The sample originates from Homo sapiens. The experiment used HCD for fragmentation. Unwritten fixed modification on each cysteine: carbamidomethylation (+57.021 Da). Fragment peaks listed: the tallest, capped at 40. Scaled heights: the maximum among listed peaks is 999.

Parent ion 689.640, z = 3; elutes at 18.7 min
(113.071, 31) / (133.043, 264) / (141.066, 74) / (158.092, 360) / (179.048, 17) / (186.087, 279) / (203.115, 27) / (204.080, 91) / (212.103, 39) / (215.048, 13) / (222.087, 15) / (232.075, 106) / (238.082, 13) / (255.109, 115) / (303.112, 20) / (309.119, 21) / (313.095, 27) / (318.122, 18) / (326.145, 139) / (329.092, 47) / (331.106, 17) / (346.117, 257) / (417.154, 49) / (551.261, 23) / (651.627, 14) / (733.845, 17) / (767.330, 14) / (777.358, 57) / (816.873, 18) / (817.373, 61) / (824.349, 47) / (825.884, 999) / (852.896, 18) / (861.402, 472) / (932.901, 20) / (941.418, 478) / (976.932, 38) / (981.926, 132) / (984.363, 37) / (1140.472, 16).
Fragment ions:
mz,ion
179.048,y1+
767.330,y6+
824.349,y7+
1140.472,y10+
733.845,y13++
777.358,y14++
825.884,y15++
861.402,y16++
941.418,y17++
976.932,y18++
651.627,y18+++
186.087,b2+
346.117,b3+
417.154,b4+
816.873,y15-H2O++
817.373,y15-NH3++
852.896,y16-NH3++
932.901,y17-NH3++
329.092,b3-NH3+
158.092,a2+
318.122,a3+
204.080,int AC-CO
232.075,int AC
303.112,int ACA
133.043,imm C(cam)
Leading candidate: NACAPSARVGVCGGSCKRC (99%)
Modified residues: only the fixed ones
Chemical formula: C78H135N31O27S4
Theoretical neutral mass: 2065.9027 Da
Intensity explained: 84%
Backbone bonds with an ion: 10 of 18
Protein match: Keratin, type II cuticular Hb6 (KRT86, O43790)
Precursor neutral mass: 2065.898 Da
Residues whose order the peaks leave open: A7-V9, G10-C12, G14-R18